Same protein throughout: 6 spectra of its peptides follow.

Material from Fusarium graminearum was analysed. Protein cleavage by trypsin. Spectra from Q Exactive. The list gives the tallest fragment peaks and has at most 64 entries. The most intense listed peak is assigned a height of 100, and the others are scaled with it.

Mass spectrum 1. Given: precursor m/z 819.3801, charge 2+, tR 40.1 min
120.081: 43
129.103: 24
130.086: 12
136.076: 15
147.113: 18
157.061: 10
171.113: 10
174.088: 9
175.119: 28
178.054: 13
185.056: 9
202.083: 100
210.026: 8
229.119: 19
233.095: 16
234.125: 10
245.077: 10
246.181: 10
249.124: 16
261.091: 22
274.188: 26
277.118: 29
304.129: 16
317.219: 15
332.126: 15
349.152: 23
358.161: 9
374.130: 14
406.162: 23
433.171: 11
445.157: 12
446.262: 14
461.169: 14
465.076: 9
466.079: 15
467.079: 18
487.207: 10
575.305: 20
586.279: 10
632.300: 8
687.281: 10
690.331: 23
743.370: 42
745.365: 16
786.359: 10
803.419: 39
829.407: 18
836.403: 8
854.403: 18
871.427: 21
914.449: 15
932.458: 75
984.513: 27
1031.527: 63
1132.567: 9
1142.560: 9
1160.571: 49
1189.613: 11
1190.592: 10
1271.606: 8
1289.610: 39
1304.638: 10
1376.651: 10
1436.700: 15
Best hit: SNFEEVELDEEAVK
Match confidence: 0.99
Alternative assignments: none close
Identified fragments:
  120.08 immonium F
  129.10 y1-H2O
  130.09 y1-NH3
  147.11 y1
  171.11 internal AV
  174.09 a2
  185.06 b2-NH3
  202.08 b2
  229.12 internal EV
  245.08 internal DE
  246.18 y2
  249.12 internal FE-CO
  277.12 internal FE
  317.22 y3
  332.13 b3-NH3
  349.15 b3
  358.16 internal EEV
  406.16 internal FEE
  445.16 internal DEEA
  446.26 y4
  461.17 b4-NH3
  487.21 internal EEVE
  575.31 y5
  690.33 y6
  803.42 y7
  914.45 y8-H2O
  932.46 y8
  1031.53 y9
  1142.56 y10-H2O
  1160.57 y10
  1271.61 y11-H2O
  1289.61 y11

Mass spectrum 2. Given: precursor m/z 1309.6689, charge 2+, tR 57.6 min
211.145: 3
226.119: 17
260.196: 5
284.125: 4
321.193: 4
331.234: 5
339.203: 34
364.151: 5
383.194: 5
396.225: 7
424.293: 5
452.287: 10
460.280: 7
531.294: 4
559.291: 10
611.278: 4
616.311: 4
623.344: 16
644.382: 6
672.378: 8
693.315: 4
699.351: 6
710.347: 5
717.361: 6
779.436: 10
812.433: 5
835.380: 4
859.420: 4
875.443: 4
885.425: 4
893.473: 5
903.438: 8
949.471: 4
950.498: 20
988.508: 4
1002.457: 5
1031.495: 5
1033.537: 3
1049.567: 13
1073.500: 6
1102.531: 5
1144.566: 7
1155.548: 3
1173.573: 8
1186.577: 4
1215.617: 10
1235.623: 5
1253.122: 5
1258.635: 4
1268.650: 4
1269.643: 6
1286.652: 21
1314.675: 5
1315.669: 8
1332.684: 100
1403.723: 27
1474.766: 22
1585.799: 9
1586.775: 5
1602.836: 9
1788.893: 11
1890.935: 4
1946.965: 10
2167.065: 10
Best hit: IPQIGYGTWQAAPGEVGNGVYEALK
Match confidence: 0.99
Alternative assignments: none close
Identified fragments:
  211.15 b2
  226.12 internal PQ
  260.20 y2
  284.13 internal PGE
  321.19 b3-H2O
  331.23 y3
  339.20 b3
  364.15 internal YEA
  383.19 internal PGEV
  396.23 internal PQIG
  424.29 a4
  452.29 b4
  460.28 y4
  559.29 internal PQIGY
  616.31 internal PQIGYG
  623.34 y5
  644.38 a6
  672.38 b6
  779.44 y7
  812.43 b8-H2O
  893.47 y8
  950.50 y9
  1049.57 y10
  1144.57 b10
  1215.62 b11
  1235.62 y12
  1253.12 y24++
  1268.65 b12-H2O
  1269.64 b12-NH3
  1286.65 b12
  1314.68 y13-H2O
  1315.67 y13-NH3
  1332.68 y13
  1403.72 y14
  1474.77 y15
  1585.80 y16-NH3
  1602.84 y16
  1788.89 y17
  1946.97 y19
  2167.07 y21

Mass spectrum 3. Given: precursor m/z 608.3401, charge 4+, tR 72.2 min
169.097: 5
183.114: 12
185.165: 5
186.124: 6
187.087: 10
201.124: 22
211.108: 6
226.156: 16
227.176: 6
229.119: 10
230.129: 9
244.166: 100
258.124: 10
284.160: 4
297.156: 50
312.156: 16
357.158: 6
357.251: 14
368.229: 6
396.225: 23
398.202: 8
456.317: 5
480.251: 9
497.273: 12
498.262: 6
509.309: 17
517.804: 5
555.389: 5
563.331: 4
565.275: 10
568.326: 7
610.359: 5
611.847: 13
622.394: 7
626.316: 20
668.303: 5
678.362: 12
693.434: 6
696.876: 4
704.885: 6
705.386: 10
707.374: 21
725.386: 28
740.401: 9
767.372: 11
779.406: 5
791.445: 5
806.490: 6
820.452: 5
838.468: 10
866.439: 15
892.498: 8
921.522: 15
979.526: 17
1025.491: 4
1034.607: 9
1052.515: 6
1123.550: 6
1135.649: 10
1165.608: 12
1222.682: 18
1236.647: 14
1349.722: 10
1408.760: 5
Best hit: EVTPAQVILAWSTLDNHVVIPK
Match confidence: 0.99
Alternative assignments: none close
Identified fragments:
  169.10 internal PA
  201.12 a2
  211.11 b2-H2O
  226.16 y2-H2O
  227.18 internal IL
  229.12 b2
  230.13 internal AW-CO
  244.17 y2
  258.12 internal AW
  297.16 internal PAQ
  312.16 b3-H2O
  357.25 y3
  396.23 internal PAQV
  398.20 internal TPAQ
  456.32 y4
  480.25 b5-H2O
  498.26 b5
  509.31 internal PAQVI
  517.80 y9++
  555.39 y5
  568.33 y10++
  611.85 y11++
  622.39 internal PAQVIL
  626.32 b6
  704.89 y12++
  705.39 y12++ isotope
  707.37 b7-H2O
  725.39 b7
  740.40 y13++
  806.49 y7
  820.45 b8-H2O
  838.47 b8
  921.52 y8
  1034.61 y9
  1135.65 y10
  1222.68 y11
  1408.76 y12

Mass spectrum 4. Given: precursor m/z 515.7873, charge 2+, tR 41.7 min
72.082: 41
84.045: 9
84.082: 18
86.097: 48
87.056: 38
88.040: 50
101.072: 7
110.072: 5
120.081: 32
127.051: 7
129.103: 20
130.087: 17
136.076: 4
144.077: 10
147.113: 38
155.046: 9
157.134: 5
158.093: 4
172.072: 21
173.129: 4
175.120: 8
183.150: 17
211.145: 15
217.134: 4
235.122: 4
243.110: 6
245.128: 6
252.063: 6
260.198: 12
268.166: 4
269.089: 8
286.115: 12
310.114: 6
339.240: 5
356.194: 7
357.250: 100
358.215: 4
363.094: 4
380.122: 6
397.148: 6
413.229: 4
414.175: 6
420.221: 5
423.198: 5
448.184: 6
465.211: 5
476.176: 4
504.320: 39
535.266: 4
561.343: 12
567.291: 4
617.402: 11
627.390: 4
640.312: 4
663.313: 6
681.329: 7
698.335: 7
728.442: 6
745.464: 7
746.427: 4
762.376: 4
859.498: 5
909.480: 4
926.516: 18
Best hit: NGNQLFPLK
Match confidence: 0.99
Alternative assignments: none close
Identified fragments:
  84.05 immonium Q-NH3
  84.08 immonium K-NH3
  86.10 immonium L/I
  87.06 a1
  101.07 immonium Q
  120.08 immonium F
  129.10 y1-H2O
  130.09 y1-NH3
  144.08 a2
  147.11 y1
  155.05 b2-NH3
  172.07 b2
  183.15 internal PL-CO
  211.15 internal PL
  217.13 internal FP-CO
  243.11 internal NQ
  245.13 internal FP
  260.20 y2
  269.09 b3-NH3
  286.12 b3
  339.24 y3-H2O
  356.19 internal NQL
  357.25 y3
  358.22 internal LFP
  397.15 b4-NH3
  414.18 b4
  504.32 y4
  617.40 y5
  728.44 y6-NH3
  745.46 y6
  859.50 y7

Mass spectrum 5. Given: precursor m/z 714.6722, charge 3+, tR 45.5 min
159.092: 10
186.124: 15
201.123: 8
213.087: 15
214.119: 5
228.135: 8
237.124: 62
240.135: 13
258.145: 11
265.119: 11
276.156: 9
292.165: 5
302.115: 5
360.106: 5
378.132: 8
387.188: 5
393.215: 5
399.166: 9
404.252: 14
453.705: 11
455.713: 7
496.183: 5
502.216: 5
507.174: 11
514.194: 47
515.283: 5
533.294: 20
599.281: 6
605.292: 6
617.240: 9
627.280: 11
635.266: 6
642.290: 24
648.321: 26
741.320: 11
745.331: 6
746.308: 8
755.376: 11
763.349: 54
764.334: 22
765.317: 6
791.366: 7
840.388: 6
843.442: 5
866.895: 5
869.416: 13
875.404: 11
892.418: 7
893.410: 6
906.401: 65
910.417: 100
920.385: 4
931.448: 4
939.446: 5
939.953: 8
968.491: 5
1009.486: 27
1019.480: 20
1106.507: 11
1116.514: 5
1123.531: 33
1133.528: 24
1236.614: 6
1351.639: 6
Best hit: TYKPDWDINVFDDEKEK
Match confidence: 0.99
Alternative assignments: none close
Identified fragments:
  159.09 immonium W
  186.12 internal NV-CO
  213.09 internal PD
  214.12 internal NV
  228.14 internal IN
  237.12 a2
  258.15 y2-H2O
  265.12 b2
  276.16 y2
  292.17 internal YK
  302.12 internal DW
  360.11 internal DDE
  378.13 internal FDD
  387.19 b6-H2O++
  393.22 b3
  399.17 internal PDW
  404.25 y3
  453.71 b7++
  455.71 y7++
  502.22 internal DEKE
  507.17 internal FDDE
  514.19 internal PDWD
  515.28 y4-H2O
  533.29 y4
  605.29 b5
  627.28 internal PDWDI
  648.32 y5
  741.32 internal PDWDIN
  745.33 y6-H2O
  763.35 y6
  866.90 y14-NH3++
  875.40 y14++
  906.40 b7
  910.42 y7
  939.45 y15++
  939.95 y15++ isotope
  1009.49 y8
  1019.48 b8
  1106.51 y9-NH3
  1123.53 y9
  1133.53 b9
  1236.61 y10
  1351.64 y11

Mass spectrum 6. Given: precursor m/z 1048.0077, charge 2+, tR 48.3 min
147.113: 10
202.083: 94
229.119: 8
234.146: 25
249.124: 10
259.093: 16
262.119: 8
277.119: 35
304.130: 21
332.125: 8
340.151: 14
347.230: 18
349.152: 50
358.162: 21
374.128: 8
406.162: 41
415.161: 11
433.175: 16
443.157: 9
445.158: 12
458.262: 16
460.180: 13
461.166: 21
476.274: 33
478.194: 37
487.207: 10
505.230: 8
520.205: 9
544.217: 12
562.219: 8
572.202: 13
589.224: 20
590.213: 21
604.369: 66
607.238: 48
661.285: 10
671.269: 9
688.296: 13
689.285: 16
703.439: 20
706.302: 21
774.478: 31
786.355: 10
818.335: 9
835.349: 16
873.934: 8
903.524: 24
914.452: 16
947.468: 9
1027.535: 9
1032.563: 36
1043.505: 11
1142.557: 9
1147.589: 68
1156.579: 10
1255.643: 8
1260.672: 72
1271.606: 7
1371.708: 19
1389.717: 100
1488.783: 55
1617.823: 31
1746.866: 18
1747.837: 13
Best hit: SNFEEVELDEEAVKELSK
Match confidence: 0.99
Alternative assignments: none close
Identified fragments:
  147.11 y1
  202.08 b2
  229.12 internal EV
  234.15 y2
  249.12 internal FE-CO
  259.09 internal EE
  262.12 internal NF
  277.12 internal FE
  332.13 b3-NH3
  340.15 internal EEV-H2O
  347.23 y3
  349.15 b3
  358.16 internal EEV
  406.16 internal FEE
  445.16 internal DEEA
  458.26 y4-H2O
  460.18 b4-H2O
  461.17 b4-NH3
  476.27 y4
  478.19 b4
  487.21 internal EEVE
  505.23 internal FEEV
  520.21 internal NFEE
  589.22 b5-H2O
  590.21 b5-NH3
  604.37 y5
  607.24 b5
  688.30 b6-H2O
  689.29 b6-NH3
  703.44 y6
  706.30 b6
  774.48 y7
  835.35 b7
  873.93 y15++
  903.52 y8
  947.47 y16++
  1032.56 y9
  1147.59 y10
  1260.67 y11
  1371.71 y12-H2O
  1389.72 y12
  1488.78 y13
  1617.82 y14
  1746.87 y15

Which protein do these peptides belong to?
NADP-dependent oxidoreductase domain-containing protein (FUG_LOCUS416613, A0A4U9FBU3, Gibberella zeae).

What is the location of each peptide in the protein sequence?
IPQIGYGTWQAAPGEVGNGVYEALK (15-39), NGNQLFPLK (121-129), EVTPAQVILAWSTLDNHVVIPK (246-267), SNFEEVELDEEAVK (276-289), SNFEEVELDEEAVKELSK (276-293), TYKPDWDINVFDDEKEK (306-322).

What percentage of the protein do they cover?
They cover 91 of 332 residues (27%).